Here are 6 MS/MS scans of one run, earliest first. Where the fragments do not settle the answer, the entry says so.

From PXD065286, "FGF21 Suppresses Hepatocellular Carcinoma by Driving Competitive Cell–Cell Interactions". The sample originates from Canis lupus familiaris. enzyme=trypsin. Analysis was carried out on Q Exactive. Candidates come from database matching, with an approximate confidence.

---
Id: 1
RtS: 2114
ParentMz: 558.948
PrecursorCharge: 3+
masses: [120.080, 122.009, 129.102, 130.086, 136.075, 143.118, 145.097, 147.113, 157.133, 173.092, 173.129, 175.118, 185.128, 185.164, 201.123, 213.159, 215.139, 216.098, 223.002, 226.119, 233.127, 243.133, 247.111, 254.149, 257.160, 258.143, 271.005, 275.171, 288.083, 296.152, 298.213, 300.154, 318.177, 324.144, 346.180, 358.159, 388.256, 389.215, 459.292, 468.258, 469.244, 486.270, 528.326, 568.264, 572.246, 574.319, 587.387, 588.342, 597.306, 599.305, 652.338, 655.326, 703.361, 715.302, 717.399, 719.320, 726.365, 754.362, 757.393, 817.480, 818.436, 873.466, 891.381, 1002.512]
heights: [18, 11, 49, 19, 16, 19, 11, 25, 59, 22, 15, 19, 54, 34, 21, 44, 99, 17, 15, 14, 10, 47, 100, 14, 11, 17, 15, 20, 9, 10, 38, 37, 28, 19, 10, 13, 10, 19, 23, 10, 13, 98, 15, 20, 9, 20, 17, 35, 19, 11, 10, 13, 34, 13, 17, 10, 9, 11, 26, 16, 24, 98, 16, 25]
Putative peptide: ALLVTASQC[+45.9877]QQPAGNK
Estimated probability: 0.90
Alternative assignments: -
From protein: Adenylyl cyclase-associated protein (CAP1, A0A8C0YXX5)
Location: 85-100
Taxon: Canis lupus
Measured neutral mass: 1673.822 Da
Ion assignments: y(1)-H2O = 129.102, y(1)-NH3 = 130.086, y(1) = 147.113, a(2) = 157.133, b(2) = 185.128, int. PAG = 226.119, b(3) = 298.213, y(3) = 318.177, y(4) = 389.215, y(5)-NH3 = 469.244, y(5) = 486.270, y(8) = 891.381
Likely co-fragmented peptide: LEGLEDALQK (2+), giving b(2) = 243.133, y(2) = 275.171, b(3) = 300.154, y(3) = 388.256, y(4) = 459.292, y(5) = 574.319, y(6) = 703.361, y(8) = 873.466, y(9) = 1002.512

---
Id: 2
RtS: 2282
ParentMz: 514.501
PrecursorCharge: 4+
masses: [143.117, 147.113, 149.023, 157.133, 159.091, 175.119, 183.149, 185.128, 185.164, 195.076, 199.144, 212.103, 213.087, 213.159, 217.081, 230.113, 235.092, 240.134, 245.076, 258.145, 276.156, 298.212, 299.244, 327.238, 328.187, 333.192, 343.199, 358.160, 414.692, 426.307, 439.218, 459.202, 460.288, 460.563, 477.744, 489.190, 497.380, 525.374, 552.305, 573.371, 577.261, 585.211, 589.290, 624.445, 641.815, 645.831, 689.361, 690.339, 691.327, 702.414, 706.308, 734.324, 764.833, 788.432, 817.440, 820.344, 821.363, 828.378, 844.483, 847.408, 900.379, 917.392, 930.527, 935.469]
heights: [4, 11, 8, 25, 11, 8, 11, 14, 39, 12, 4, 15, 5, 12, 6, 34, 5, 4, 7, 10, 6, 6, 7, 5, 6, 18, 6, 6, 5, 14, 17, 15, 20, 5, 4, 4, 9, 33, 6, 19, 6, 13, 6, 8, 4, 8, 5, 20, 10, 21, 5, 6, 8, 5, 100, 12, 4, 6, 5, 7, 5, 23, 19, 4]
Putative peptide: TQIAIC[+45.9877]PNNHEVHIYEK
Estimated probability: 0.90
Alternative assignments: -
From protein: Actin-related protein 2/3 complex subunit (ARPC1B, A0A8C0NDL7)
Location: 21-37
Taxon: Canis lupus
Measured neutral mass: 2053.975 Da
Ion assignments: y(1) = 147.113, b(2)-H2O = 212.103, b(2)-NH3 = 213.087, b(2) = 230.113, y(2)-H2O = 258.145, y(2) = 276.156, int. IAI = 298.212, b(3) = 343.199, y(3) = 439.218, y(11)+++ = 460.563, y(4) = 552.305, y(10)++ = 641.815, y(5) = 689.361, y(11)++ = 690.339, y(12)++ = 764.833, y(6) = 788.432
Likely co-fragmented peptide: VLDELTLAR (2+), giving y(1) = 175.119, b(2) = 213.159, b(3) = 328.187, y(4) = 460.288, y(5) = 573.371, y(6) = 702.414, y(7) = 817.440, y(8) = 930.527

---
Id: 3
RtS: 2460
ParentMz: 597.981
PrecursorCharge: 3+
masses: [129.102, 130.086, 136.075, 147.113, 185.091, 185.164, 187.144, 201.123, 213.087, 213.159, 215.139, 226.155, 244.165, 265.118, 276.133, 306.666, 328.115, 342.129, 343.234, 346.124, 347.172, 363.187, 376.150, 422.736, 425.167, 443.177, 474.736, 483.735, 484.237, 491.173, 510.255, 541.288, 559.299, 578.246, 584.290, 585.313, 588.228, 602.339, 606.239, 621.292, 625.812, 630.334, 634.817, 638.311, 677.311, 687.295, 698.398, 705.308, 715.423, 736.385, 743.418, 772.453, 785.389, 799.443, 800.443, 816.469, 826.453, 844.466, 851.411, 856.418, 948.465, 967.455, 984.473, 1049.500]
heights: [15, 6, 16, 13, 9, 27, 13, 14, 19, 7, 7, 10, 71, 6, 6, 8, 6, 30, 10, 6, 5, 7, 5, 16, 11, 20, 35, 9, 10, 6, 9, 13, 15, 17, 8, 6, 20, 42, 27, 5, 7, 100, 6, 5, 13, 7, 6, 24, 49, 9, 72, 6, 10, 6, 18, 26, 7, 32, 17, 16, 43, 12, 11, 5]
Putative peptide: AGGKMLTFDQLALDSPK
Estimated probability: 0.80
Alternative assignments: -
Measured neutral mass: 1790.921 Da
Ion assignments: y(1)-H2O = 129.102, y(1)-NH3 = 130.086, y(1) = 147.113, y(2)-H2O = 226.155, y(2) = 244.165, y(6)-H2O++ = 306.666, b(6)-NH3 = 541.288, y(5) = 559.299, y(6) = 630.334, y(7) = 743.418, b(10) = 1049.500

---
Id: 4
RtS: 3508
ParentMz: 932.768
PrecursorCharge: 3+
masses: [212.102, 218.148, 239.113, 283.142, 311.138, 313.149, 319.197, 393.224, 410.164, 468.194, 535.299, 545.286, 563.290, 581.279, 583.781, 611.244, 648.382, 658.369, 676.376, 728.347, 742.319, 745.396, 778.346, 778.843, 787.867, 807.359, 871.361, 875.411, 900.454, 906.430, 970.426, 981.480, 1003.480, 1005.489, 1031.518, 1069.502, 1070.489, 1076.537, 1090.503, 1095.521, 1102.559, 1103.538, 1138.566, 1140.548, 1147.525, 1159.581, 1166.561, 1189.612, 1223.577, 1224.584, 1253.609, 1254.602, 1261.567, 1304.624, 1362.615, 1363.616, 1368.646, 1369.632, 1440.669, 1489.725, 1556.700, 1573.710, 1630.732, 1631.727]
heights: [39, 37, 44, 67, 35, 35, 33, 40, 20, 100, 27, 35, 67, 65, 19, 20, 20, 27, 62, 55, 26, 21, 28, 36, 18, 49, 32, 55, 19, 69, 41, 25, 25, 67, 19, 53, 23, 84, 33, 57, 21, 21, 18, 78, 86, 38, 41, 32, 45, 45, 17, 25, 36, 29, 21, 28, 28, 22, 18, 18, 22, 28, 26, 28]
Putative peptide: HTGPGILSM[+15.9949]ANAGPNTNGSQFFIC[+45.9877]TAK
Estimated probability: 0.90
Alternative assignments: -
Measured neutral mass: 2795.282 Da
Ion assignments: int. PN = 212.102, y(2) = 218.148, b(2) = 239.113, int. PNT = 313.149, y(3) = 319.197, y(4) = 468.194, a(6) = 535.299, b(6)-H2O = 545.286, b(6) = 563.290, y(5) = 581.279, b(12)++ = 583.781, a(7) = 648.382, b(7)-H2O = 658.369, b(7) = 676.376, y(6) = 728.347, b(8)-H2O = 745.396, y(14)-H2O++ = 778.346, y(14)-NH3++ = 778.843, y(15)-NH3++ = 807.359, y(7) = 875.411, b(10) = 981.480, y(8) = 1003.480, b(11)-CH4SO = 1031.518, y(9) = 1090.503, b(11) = 1095.521, b(12)-CH4SO = 1102.559, a(12) = 1138.566, y(10) = 1147.525, b(13)-CH4SO = 1159.581, b(12) = 1166.561, b(13) = 1223.577, b(13) isotope = 1224.584, y(11) = 1261.567, y(12) = 1362.615, y(12) isotope = 1363.616, y(14) = 1573.710, y(15) = 1630.732, y(15) isotope = 1631.727
Likely co-fragmented peptide: FYNADIAVVEM(+15.99)SDAFR (2+), giving b(2) = 311.138, y(3) = 393.224, b(5) = 611.244, y(6) = 742.319, y(7) = 871.361, y(8) = 970.426, y(9) = 1069.502, y(11) = 1253.609, y(12) = 1368.646

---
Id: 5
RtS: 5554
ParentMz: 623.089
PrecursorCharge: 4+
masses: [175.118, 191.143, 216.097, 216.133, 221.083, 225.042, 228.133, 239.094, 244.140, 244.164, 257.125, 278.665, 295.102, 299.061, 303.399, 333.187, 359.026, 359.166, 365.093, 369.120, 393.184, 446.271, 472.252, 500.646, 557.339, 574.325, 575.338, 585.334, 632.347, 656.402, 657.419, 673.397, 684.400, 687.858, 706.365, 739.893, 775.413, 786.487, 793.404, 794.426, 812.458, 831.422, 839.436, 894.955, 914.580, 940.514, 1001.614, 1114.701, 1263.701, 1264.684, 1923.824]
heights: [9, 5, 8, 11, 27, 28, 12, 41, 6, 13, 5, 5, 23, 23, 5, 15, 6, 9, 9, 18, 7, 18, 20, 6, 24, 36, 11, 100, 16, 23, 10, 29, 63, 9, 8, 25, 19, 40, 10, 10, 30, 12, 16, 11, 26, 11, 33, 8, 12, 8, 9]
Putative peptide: SRDLLVQQASQC[+45.9877]LSKLVQIASR
Estimated probability: 0.90
Alternative assignments: -
From protein: Heterogeneous nuclear ribonucleoprotein U-like protein 2 (HNRNPUL2, A0A8C0T321)
Location: 508-529
Taxon: Canis lupus
Measured neutral mass: 2488.327 Da
Ion assignments: y(1) = 175.118, int. SQ = 216.097, int. SK = 216.133, int. VQ = 228.133, b(2) = 244.140, int. QQ = 257.125, y(5)-H2O++ = 278.665, y(3) = 333.187, b(3) = 359.166, int. SQC[+45.9877] = 365.093, y(4) = 446.271, b(4) = 472.252, a(5) = 557.339, y(5) = 574.325, b(5) = 585.334, y(11)++ = 632.347, y(6) = 673.397, b(6) = 684.400, y(12)-NH3++ = 687.858, y(13)++ = 739.893, y(14)++ = 775.413, y(7) = 786.487, b(7) = 812.458, y(15)++ = 839.436, y(16)-NH3++ = 894.955, y(8) = 914.580, b(8) = 940.514, y(9) = 1001.614, y(10) = 1114.701, y(11) = 1263.701

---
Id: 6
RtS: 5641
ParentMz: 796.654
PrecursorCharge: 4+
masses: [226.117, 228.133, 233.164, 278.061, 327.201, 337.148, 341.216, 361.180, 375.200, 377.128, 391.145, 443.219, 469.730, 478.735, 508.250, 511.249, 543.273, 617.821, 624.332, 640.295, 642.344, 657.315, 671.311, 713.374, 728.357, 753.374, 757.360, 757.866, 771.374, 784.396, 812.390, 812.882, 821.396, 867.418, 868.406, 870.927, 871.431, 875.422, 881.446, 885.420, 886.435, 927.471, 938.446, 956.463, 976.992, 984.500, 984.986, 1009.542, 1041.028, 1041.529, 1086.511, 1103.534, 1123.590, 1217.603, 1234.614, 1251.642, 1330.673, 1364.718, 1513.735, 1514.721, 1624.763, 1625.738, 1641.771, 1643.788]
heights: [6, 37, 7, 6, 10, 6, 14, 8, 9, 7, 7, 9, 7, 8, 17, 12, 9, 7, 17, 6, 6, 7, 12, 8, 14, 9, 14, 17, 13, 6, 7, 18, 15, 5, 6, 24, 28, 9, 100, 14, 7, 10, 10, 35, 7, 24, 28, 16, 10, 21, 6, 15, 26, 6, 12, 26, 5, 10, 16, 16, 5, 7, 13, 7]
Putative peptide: EVKGDLENAFLNLVQC[+45.9877]IQNKPLYFADR
Estimated probability: 0.90
Alternative assignments: -
Measured neutral mass: 3182.587 Da
Ion assignments: int. LN = 228.133, int. QC[+45.9877] = 278.061, int. NLV = 327.201, int. LNL = 341.216, y(3) = 361.180, y(9)+++ = 375.200, int. VQC[+45.9877] = 377.128, int. QC[+45.9877]I = 391.145, b(8)++ = 443.219, b(9)-H2O++ = 469.730, b(9)++ = 478.735, y(4) = 508.250, b(5)-H2O = 511.249, b(10)-H2O++ = 543.273, y(10)-NH3++ = 617.821, b(6)-H2O = 624.332, b(6) = 642.344, b(12)-NH3++ = 657.315, y(5) = 671.311, b(13)-H2O++ = 713.374, b(7)-H2O = 753.374, y(12)++ = 757.360, y(12)++ isotope = 757.866, b(7) = 771.374, y(6) = 784.396, y(13)-H2O++ = 812.390, y(13)-NH3++ = 812.882, y(13)++ = 821.396, b(8)-H2O = 867.418, b(8)-NH3 = 868.406, y(14)++ = 870.927, y(14)++ isotope = 871.431, y(7) = 881.446, b(8) = 885.420, y(15)++ = 927.471, b(9)-H2O = 938.446, b(9) = 956.463, y(16)++ = 984.500, y(8) = 1009.542, y(17)++ = 1041.028, y(17)++ isotope = 1041.529, b(10)-NH3 = 1086.511, b(10) = 1103.534, y(9) = 1123.590, y(10)-NH3 = 1234.614, y(10) = 1251.642, b(12) = 1330.673, y(11) = 1364.718, y(12) = 1513.735, y(13)-NH3 = 1624.763, y(13) = 1641.771